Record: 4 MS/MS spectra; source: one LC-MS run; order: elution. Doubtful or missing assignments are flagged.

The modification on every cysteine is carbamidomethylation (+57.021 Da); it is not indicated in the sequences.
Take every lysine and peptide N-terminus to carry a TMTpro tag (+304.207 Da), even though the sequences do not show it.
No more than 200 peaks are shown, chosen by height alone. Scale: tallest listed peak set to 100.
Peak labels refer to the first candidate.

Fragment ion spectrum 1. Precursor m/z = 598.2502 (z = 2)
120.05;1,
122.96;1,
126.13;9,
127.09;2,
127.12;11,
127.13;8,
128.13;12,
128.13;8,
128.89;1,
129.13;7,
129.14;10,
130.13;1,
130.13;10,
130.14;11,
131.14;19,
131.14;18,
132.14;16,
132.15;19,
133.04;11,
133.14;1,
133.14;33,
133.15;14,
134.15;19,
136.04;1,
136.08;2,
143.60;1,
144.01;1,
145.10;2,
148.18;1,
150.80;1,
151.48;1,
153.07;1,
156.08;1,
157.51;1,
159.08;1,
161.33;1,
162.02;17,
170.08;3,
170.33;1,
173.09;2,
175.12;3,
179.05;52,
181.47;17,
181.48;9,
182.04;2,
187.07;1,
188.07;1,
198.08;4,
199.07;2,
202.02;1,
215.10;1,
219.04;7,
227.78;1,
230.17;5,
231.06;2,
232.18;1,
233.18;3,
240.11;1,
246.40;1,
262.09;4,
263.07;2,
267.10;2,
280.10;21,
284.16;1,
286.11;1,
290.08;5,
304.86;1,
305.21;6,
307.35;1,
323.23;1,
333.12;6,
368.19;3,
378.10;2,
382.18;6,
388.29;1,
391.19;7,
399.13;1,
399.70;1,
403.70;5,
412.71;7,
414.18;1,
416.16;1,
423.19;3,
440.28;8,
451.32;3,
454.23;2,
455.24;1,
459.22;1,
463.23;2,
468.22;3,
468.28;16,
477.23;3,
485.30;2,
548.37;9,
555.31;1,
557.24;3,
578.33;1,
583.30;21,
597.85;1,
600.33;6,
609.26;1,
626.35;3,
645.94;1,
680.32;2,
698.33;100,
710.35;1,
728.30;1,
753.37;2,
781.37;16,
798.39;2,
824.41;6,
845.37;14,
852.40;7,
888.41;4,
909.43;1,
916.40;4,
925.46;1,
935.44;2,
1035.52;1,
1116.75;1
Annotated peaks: 698.33 is b3, 179.05 is y1, 133.14 is reporter, 280.10 is y2, 583.30 is b2, 134.15 is reporter, 131.14 is reporter, 132.15 is reporter, 131.14 is reporter, 781.37 is b4-CH4SO, 468.28 is b1, 132.14 is reporter, 845.37 is b4, 133.15 is reporter, 128.13 is reporter, 133.04 is Imm-C(cam), 130.14 is reporter, 127.12 is reporter, 130.13 is reporter, 129.14 is reporter, 126.13 is reporter, 128.13 is reporter, 440.28 is a1, 127.13 is reporter, 129.13 is reporter, 852.40 is b5-CH4SO, 305.21 is tag ion, 333.12 is y3-H2O, 916.40 is b5, 262.09 is y2-H2O, 888.41 is a5, 263.07 is int. DM(+15.99), 173.09 is int. AT, 136.08 is Imm-Y, 145.10 is int. AT-CO, 680.32 is b3-H2O, 231.06 is int. DD, 378.10 is int. DDM(+15.99), 133.14 is reporter, 130.13 is reporter, 555.31 is a2
Rank 1: YDDM(+15.99)ATC - 99%
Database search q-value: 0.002 | Termini: one end was not made by the enzyme | Residues the ladder does not order: none

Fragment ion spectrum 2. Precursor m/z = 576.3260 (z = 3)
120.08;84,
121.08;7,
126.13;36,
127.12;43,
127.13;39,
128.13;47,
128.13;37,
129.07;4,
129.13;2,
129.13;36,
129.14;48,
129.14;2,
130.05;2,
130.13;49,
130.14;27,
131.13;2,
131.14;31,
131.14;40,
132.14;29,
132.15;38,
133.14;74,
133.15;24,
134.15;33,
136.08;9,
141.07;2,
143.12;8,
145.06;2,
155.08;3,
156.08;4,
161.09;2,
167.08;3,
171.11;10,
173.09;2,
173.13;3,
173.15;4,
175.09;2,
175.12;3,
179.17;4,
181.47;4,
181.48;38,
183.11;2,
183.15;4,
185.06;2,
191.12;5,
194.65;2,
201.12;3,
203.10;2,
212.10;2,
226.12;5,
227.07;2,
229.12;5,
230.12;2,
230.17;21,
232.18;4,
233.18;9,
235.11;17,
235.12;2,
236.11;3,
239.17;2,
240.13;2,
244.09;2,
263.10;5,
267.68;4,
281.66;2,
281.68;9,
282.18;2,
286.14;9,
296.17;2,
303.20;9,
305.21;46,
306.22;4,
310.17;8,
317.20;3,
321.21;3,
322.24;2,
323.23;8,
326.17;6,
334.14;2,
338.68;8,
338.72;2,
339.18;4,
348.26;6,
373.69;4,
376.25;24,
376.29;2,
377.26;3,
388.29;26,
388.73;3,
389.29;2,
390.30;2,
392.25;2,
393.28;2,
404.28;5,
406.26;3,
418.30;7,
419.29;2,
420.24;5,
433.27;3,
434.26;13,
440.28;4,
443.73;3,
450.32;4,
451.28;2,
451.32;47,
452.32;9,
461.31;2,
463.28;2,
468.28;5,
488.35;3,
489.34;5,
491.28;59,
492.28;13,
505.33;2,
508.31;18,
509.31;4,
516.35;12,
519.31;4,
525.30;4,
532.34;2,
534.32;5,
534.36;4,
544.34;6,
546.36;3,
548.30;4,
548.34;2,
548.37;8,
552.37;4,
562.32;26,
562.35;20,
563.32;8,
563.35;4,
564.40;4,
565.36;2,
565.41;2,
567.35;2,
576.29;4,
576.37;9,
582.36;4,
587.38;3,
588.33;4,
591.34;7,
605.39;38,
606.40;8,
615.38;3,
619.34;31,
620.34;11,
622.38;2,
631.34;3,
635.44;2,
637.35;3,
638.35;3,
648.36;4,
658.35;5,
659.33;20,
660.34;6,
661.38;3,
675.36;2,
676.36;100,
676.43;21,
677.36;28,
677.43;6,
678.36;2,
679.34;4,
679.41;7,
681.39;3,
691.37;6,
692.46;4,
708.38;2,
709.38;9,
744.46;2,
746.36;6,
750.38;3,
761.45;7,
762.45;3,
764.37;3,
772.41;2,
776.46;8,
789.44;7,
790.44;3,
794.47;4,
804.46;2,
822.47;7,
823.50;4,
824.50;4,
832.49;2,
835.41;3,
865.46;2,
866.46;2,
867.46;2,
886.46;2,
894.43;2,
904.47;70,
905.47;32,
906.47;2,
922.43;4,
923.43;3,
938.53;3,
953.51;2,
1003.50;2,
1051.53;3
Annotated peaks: 676.36 is b4, 120.08 is Imm-F, 133.14 is reporter, 904.47 is b6, 491.28 is b2, 130.13 is reporter, 129.14 is reporter, 128.13 is reporter, 451.32 is y1, 305.21 is tag ion, 127.12 is reporter, 131.14 is reporter, 127.13 is reporter, 605.39 is y3, 132.15 is reporter, 128.13 is reporter, 129.13 is reporter, 126.13 is reporter, 134.15 is reporter, 905.47 is b6 M+1, 619.34 is b3, 131.14 is reporter, 132.14 is reporter, 677.36 is b4 M+1, 130.14 is reporter, 376.25 is b1, 133.15 is reporter, 676.43 is y4, 659.33 is b4-NH3, 235.11 is int. DF-CO, 492.28 is b2 M+1, 516.35 is y2-H2O, 620.34 is b3 M+1, 171.11 is int. GL, 452.32 is y1 M+1, 286.14 is int. GLD, 303.20 is y3++, 606.40 is y3 M+1, 143.12 is int. GL-CO, 121.08 is Imm-F M+1, 789.44 is b5, 761.45 is a5, 591.34 is a3, 348.26 is a1, 677.43 is y4 M+1, 660.34 is b4-NH3 M+1, 226.12 is int. AAT(-18.01), 229.12 is int. LD, 263.10 is int. DF, 658.35 is b4-H2O, 823.50 is y5, 267.68 is y2++, 648.36 is a4, 534.36 is y2, 306.22 is tag ion M+1, 824.50 is y5 M+1, 762.45 is a5 M+1, 201.12 is int. LD-CO, 790.44 is b5 M+1, 155.08 is int. AT(-18.01), 587.38 is y3-H2O, 236.11 is int. DF-CO M+1, 377.26 is b1 M+1, 1051.53 is b7, 938.53 is y6, 244.09 is int. DQ, 678.36 is b4 M+2, 129.13 is reporter, 772.41 is b5-NH3, 129.14 is reporter, 334.14 is int. DFA, 906.47 is b6 M+2, 886.46 is b6-H2O, 338.72 is y4++, 463.28 is a2, 131.13 is reporter, 230.12 is int. LD M+1
Rank 1: ADQGLDFAAT(-18.01)K - 90%
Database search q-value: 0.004 | Protein match: Microtubule-associated protein 2 (Map2, P20357) | Species: Mus musculus | Residues the ladder does not order: none

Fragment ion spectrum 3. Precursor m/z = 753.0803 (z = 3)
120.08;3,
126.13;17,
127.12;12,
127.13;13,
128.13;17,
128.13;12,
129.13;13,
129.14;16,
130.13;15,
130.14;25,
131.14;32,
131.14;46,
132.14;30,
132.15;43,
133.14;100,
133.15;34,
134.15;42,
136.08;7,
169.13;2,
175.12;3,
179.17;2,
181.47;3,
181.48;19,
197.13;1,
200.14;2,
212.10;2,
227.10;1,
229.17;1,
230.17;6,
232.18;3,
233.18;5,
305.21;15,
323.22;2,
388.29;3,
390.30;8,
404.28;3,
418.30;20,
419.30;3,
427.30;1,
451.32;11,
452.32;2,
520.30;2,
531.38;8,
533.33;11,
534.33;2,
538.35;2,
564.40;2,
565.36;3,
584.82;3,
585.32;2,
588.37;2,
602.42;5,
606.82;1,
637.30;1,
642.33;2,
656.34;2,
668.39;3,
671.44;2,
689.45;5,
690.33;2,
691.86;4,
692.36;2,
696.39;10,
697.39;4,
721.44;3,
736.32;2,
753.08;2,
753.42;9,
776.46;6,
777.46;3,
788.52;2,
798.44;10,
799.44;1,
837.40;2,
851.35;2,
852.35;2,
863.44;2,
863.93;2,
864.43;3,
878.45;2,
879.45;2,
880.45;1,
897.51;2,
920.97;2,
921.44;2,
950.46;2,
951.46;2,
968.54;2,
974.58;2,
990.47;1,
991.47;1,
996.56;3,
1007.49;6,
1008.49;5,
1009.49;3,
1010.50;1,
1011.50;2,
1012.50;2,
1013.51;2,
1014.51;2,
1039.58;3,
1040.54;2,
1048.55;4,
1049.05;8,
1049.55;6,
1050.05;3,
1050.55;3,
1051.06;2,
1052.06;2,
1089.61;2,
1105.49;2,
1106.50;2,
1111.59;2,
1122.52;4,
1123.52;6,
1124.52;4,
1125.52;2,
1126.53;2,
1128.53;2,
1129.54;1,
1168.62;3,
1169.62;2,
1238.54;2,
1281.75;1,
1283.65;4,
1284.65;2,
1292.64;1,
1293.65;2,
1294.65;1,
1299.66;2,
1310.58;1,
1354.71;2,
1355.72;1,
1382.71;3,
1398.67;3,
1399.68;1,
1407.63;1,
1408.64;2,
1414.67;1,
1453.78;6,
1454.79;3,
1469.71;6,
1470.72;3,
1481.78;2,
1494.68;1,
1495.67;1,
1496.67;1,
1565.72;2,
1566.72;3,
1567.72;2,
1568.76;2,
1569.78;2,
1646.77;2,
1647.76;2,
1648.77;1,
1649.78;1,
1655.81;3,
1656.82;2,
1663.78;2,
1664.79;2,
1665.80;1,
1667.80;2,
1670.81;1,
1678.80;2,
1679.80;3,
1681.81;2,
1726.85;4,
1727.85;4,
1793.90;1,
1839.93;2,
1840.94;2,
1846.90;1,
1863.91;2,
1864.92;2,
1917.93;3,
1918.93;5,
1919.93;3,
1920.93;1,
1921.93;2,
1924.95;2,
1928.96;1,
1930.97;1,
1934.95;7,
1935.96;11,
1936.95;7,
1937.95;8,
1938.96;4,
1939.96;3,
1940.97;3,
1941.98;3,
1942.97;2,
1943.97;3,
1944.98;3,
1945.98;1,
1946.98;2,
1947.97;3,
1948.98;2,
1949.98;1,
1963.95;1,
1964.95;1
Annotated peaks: none made
Rank 1: unknown

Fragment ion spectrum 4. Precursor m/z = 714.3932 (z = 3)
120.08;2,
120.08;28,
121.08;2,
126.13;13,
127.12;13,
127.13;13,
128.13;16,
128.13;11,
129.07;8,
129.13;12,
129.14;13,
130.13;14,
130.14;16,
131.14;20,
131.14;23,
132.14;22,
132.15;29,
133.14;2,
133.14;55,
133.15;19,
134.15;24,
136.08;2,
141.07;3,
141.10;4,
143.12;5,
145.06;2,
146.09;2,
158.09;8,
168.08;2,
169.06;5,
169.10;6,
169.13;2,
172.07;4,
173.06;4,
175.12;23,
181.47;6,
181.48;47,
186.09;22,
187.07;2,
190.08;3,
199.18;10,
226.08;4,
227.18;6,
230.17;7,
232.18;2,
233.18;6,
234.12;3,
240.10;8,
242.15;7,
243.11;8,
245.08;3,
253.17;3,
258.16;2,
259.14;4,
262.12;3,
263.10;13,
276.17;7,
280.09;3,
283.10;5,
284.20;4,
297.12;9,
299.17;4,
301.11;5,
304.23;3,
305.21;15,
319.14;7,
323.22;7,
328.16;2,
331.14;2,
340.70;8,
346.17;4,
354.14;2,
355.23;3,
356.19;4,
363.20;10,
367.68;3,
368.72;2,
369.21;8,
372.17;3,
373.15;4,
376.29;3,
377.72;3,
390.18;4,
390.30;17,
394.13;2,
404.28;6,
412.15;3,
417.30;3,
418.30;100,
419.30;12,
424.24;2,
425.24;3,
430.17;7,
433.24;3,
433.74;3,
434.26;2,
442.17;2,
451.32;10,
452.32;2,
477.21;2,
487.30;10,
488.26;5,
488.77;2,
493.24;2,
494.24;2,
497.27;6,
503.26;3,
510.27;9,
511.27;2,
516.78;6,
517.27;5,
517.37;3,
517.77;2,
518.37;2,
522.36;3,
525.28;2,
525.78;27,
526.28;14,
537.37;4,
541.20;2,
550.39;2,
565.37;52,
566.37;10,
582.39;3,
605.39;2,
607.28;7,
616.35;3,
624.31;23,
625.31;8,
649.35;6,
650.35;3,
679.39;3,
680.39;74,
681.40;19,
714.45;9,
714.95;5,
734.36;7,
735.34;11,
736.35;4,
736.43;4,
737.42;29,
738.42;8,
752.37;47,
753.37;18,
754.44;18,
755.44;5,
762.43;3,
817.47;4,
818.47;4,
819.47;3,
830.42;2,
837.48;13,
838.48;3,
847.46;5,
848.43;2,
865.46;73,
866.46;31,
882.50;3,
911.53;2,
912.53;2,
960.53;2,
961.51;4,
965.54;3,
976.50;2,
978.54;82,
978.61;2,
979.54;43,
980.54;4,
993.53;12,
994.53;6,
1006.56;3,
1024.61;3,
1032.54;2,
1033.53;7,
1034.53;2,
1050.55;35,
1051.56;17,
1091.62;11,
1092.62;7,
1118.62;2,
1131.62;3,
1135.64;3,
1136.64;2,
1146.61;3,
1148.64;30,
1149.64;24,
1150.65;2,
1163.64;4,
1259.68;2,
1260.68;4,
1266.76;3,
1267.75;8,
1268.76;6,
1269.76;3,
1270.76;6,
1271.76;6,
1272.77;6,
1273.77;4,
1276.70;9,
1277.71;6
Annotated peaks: 418.30 is b1, 978.54 is y8, 680.39 is b3, 133.14 is reporter, 565.37 is b2, 752.37 is y6, 979.54 is y8 M+1, 1050.55 is b7, 1148.64 is y10, 737.42 is b4, 132.15 is reporter, 120.08 is Imm-F, 134.15 is reporter, 1149.64 is y10 M+1, 131.14 is reporter, 175.12 is y1, 624.31 is y5, 186.09 is int. GQ, 132.14 is reporter, 131.14 is reporter, 133.15 is reporter, 681.40 is b3 M+1, 753.37 is y6 M+1, 390.30 is a1, 1051.56 is b7 M+1, 130.14 is reporter, 128.13 is reporter, 305.21 is tag ion, 130.13 is reporter, 127.12 is reporter, 263.10 is int. FN(+0.98), 129.14 is reporter, 126.13 is reporter, 127.13 is reporter, 993.53 is b6, 419.30 is b1 M+1, 129.13 is reporter, 735.34 is y6-NH3, 128.13 is reporter, 1091.62 is y9, 199.18 is int. II-CO, 363.20 is y3, 566.37 is b2 M+1, 510.27 is y4, 158.09 is y1-NH3, 738.42 is b4 M+1, 625.31 is y5 M+1, 243.11 is int. QN, 276.17 is y2, 607.28 is y5-NH3, 242.15 is int. IQ, 1092.62 is y9 M+1, 1033.53 is b7-NH3, 734.36 is y6-H2O, 994.53 is b6 M+1, 227.18 is int. II, 847.46 is b5-H2O, 301.11 is int. N(+0.98)GQ, 537.37 is a2, 961.51 is y8-NH3, 356.19 is int. IQN, 259.14 is y2-NH3, 346.17 is y3-NH3, 390.18 is int. QNF, 284.20 is int. GII, 299.17 is int. QGI, 1163.64 is b8, 736.35 is y6-NH3 M+1, 173.06 is int. N(+0.98)G, 980.54 is y8 M+2, 234.12 is int. NF-CO, 1135.64 is a8, 1131.62 is y10-NH3, 262.12 is int. NF, 503.26 is int. IQNF, 1146.61 is b8-NH3, 367.68 is y6-H2O++, 355.23 is int. IIQ, 965.54 is a6, 1136.64 is a8 M+1, 960.53 is y8-H2O, 1034.53 is b7-NH3 M+1, 133.14 is reporter, 1150.65 is y10 M+2, 511.27 is y4 M+1, 848.43 is y7-NH3, 121.08 is Imm-F M+1, 258.16 is y2-H2O, 976.50 is b6-NH3, 145.06 is int. N(+0.98)G-CO, 477.21 is int. QNFS, 1032.54 is b7-H2O, 493.24 is y4-NH3
Rank 1: LFN(+0.98)GQQGIIIQNFSTR - 99%
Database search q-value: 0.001 | Residues the ladder does not order: none

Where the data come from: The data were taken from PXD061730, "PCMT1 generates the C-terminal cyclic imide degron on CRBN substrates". Species in the dataset: Homo sapiens and Mus musculus. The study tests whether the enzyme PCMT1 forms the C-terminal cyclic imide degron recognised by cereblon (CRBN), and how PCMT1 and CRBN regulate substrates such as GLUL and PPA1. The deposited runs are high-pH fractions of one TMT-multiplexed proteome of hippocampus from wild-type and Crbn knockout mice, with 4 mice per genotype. The sample: run type: fraction series; material: hippocampus; tmt channels: wild type and Crbn knockout mice (4 each); fraction: 4. Proteins were proteolysed with trypsin. These are HCD spectra acquired on Orbitrap Eclipse.